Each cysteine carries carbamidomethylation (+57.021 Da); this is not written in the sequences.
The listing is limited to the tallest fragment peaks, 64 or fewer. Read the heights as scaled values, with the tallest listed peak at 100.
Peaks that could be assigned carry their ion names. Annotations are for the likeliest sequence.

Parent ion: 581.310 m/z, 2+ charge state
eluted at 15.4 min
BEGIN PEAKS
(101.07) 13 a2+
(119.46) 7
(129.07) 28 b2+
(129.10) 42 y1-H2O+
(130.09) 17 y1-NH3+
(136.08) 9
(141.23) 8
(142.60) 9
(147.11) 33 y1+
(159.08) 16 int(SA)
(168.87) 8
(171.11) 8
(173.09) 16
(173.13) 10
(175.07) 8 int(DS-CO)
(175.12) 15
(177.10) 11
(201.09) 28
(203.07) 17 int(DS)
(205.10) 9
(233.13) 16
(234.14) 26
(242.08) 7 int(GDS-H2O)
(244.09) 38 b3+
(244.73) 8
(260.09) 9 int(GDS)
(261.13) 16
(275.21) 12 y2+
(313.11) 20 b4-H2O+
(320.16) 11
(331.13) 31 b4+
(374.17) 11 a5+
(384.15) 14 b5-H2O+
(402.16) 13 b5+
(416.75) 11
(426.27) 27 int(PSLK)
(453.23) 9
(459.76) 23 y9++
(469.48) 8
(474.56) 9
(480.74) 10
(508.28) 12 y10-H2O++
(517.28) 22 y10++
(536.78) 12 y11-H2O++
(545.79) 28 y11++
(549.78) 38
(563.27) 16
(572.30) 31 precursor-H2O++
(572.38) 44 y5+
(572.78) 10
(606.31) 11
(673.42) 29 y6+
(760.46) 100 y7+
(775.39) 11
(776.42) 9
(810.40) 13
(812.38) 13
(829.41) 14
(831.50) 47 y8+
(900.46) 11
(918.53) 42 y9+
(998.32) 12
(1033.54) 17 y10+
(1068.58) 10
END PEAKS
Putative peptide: AGDSASTPSLKK (prob. 99%)
Chemical formula: C48H84N14O19
Matched intensity: 64%
Backbone bonds with an ion: 9 of 11
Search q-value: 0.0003
Observed mass: 1160.605 Da
Stretches of unproven order: P8-L10

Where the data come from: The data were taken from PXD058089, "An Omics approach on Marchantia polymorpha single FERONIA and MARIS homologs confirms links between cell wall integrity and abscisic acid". The analysed material came from Marchantia polymorpha. The peptides come from proteins digested with trypsin. Fragmentation was carried out by HCD, with Q Exactive Plus as the instrument.